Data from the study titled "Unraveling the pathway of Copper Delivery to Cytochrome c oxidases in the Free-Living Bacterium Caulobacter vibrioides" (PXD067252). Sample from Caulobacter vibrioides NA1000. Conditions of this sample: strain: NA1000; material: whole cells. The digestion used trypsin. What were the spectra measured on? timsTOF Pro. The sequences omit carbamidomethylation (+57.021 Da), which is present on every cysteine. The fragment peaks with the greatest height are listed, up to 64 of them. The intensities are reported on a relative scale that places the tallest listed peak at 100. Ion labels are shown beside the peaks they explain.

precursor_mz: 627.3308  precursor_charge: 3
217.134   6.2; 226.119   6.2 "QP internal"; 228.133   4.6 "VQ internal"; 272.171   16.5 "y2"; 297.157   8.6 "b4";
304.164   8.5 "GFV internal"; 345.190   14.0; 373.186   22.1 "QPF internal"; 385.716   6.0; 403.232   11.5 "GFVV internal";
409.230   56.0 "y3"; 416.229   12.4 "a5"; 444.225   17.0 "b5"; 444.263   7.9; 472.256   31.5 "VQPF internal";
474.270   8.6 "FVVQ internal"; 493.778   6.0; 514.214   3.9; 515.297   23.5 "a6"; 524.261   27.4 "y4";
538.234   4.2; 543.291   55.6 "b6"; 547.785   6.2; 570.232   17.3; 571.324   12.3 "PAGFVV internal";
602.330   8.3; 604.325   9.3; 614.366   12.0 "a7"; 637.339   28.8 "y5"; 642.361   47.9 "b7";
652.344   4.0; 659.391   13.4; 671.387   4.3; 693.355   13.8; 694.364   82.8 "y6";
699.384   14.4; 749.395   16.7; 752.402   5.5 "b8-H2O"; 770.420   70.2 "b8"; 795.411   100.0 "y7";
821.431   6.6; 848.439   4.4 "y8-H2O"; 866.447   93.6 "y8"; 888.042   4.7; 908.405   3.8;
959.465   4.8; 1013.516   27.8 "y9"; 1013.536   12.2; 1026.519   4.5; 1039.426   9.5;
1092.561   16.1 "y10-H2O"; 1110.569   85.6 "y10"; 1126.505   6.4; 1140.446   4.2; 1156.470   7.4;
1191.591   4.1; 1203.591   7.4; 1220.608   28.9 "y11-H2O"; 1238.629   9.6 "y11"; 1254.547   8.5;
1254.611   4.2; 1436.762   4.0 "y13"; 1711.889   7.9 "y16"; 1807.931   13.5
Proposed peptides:
1) APAGFVVQPFATGLDHPR - 0.98
Formula: C87H130N24O23 | Matched intensity: 79% | Cleavages seen: 14 of 17 | Source protein: L-sorbosone dehydrogenase (CCNA_00817, A0A0H3C4N5) | Residues: 67-84 | Neutral mass: 1878.971 Da